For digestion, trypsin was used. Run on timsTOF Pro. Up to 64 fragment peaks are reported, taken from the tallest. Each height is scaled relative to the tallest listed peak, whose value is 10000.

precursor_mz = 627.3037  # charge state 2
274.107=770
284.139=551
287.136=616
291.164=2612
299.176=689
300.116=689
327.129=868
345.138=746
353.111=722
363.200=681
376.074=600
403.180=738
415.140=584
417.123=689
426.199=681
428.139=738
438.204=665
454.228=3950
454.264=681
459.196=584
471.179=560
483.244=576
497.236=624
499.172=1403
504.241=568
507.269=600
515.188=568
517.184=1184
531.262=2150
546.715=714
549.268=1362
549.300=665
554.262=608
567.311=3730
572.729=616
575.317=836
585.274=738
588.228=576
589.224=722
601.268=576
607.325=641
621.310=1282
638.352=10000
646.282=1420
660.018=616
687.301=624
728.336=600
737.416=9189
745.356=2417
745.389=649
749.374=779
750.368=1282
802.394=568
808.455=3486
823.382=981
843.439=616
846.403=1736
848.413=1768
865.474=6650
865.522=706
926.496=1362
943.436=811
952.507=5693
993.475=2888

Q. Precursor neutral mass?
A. Taking the proton mass 1.00728 off the m/z and then multiplying by 2 gives 1252.593 Da.

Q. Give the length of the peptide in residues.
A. 13 residues.

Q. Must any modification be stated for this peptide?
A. No, there is none to report.

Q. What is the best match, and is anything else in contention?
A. GDESGAVALYSGK
Match confidence: 0.99

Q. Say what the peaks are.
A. y6 (638.352), y7 (737.416), y9 (865.474), y10 (952.507), y4 (454.228), y5 (567.311), y8 (808.455), y3 (291.164), b6-H2O (499.172), b6 (517.184), a3 (274.107), internal-ESGA (345.138), b5-H2O (428.139), y5-H2O (549.300)

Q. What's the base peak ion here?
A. The signal at m/z 638.352 corresponds to y6, namely the last 6 residues (ALYSGK), charge 1+.

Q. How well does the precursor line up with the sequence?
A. Theory gives m/z 627.3040; the error is then -0.6 ppm.

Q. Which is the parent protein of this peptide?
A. LTD domain-containing protein (A0A8C7QMR8, Oncorhynchus mykiss), residues 281 to 293 (not unique: other genes encoding it, 5).

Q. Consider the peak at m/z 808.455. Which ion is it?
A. The peak at m/z 808.455 is the ion y8, which here means the last 8 residues (AVALYSGK), charge 1+.